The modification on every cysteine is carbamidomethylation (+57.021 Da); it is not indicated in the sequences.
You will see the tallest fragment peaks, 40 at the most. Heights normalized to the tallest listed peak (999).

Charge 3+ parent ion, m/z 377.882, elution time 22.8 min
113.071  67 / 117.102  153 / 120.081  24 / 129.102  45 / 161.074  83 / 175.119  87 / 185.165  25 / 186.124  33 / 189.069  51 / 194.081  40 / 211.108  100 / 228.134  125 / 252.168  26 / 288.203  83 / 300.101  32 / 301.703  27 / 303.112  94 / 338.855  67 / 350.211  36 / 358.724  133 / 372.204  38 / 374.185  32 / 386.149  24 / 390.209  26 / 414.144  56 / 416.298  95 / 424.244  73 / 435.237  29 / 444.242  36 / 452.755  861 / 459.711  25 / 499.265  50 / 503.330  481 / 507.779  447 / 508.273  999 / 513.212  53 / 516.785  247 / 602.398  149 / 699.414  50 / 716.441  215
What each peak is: 161.074 -> internal GM-CO, 175.119 -> y1, 189.069 -> internal GM, 211.108 -> b2-NH3, 228.134 -> b2, 252.168 -> y4²⁺, 288.203 -> y2, 301.703 -> y5²⁺, 303.112 -> internal GMN, 350.211 -> y6-NH3²⁺, 358.724 -> y6²⁺, 372.204 -> precursor-NH3³⁺, 416.298 -> y3, 424.244 -> y7²⁺, 444.242 -> y8-NH3²⁺, 452.755 -> y8²⁺, 503.330 -> y4, 507.779 -> y9-H2O²⁺, 508.273 -> y9-NH3²⁺, 513.212 -> b5-NH3, 516.785 -> y9²⁺, 602.398 -> y5, 699.414 -> y6-NH3, 716.441 -> y6
Likeliest peptide: VQGMNVSKLR
Confidence: 0.99
Theoretical neutral mass: 1130.6230 Da | Matched intensity: 86% | Cleavages seen: 9 of 9 | Stretches of unproven order: none

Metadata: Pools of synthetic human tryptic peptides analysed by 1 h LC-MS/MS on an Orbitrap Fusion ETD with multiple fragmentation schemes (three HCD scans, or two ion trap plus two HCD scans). Recorded for this sample: run type: standard. Fragmentation type: HCD. Material: synthetic peptides.